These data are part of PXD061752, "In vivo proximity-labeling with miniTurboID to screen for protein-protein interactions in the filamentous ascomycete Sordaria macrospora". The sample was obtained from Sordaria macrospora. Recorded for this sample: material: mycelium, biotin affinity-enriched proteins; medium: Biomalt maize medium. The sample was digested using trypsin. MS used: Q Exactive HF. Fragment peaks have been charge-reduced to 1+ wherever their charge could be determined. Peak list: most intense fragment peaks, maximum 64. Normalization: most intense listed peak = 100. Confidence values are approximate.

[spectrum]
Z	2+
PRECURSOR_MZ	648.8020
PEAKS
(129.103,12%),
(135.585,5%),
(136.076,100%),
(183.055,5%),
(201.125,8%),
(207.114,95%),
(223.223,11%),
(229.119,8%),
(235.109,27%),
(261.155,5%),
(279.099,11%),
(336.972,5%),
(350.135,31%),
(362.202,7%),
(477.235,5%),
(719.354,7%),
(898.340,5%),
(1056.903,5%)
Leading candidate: AYDLDLEDTNK
Assignment confidence: almost certain
Chemical formula: C55H85N13O23; Bonds covered: 6 of 10; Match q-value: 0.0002; Source protein: Glucose-methanol-choline oxidoreductase N-terminal domain-containing protein (SMACR_06860, A0A8S8Z9Q7); Order taken from the database: A1-Y2, L4-D5, L6-E7, N10-K11
Ion assignments: 136.08 is Y immonium, 207.11 is a2, 350.14 is b3, 235.11 is b2, 129.10 is y1-H2O, 279.10 is internal-YD, 201.13 is internal-DL-CO, 229.12 is internal-DL, 719.35 is y6, 362.20 is y3, 261.16 is y2, 477.24 is y4